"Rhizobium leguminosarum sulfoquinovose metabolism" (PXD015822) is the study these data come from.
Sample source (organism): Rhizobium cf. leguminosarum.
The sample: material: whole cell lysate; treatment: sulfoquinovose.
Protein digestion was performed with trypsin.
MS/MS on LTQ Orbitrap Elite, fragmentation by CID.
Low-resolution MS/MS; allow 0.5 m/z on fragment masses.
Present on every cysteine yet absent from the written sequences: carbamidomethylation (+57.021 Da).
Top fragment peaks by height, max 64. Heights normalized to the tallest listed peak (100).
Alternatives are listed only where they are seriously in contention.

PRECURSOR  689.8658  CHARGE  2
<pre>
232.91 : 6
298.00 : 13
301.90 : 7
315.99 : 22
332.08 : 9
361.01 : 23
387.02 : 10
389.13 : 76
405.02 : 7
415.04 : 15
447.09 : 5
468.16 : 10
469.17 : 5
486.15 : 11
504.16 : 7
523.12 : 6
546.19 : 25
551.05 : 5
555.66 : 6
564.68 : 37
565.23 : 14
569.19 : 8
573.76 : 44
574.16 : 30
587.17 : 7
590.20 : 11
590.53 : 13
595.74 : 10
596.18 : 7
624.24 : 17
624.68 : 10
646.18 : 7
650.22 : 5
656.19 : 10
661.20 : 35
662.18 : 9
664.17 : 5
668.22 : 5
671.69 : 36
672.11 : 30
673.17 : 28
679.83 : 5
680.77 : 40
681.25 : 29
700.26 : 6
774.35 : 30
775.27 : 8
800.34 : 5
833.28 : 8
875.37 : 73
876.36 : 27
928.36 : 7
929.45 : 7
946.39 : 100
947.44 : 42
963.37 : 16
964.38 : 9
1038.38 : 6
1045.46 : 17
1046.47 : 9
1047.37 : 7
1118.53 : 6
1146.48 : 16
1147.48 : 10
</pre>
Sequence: MTTVATIDVDGKK
Posterior probability: 99%
Modifications: none | Molecular formula: C58H103N15O21S | Share of listed intensity explained: 59% | Cleavage: one end was not made by the enzyme | Order not fixed by the main ion series: G11-K13
Fragment ions: y3 332.08 | y4 447.09 | y5 546.19 | y6 661.20 | y7 774.35 | y8 875.37 | y9 946.39 | y10 1045.46 | y10²⁺ 523.12 | y11 1146.48 | y11²⁺ 573.76 | y12²⁺ 624.24 | b2 232.91 | b5 504.16 | b8 833.28 | b10 1047.37 | y9-H2O 928.36 | y11-H2O²⁺ 564.68 | b3-H2O 315.99 | b4-H2O 415.04 | b5-H2O 486.15 | b6-H2O 587.17 | b7-H2O 700.26 | a4 405.02 | prec-H2O²⁺ 680.77 | y6 isotope 662.18 | y7 isotope 775.27 | y8 isotope 876.36 | y9 isotope 947.44 | y10 isotope 1046.47 | y11 isotope 1147.48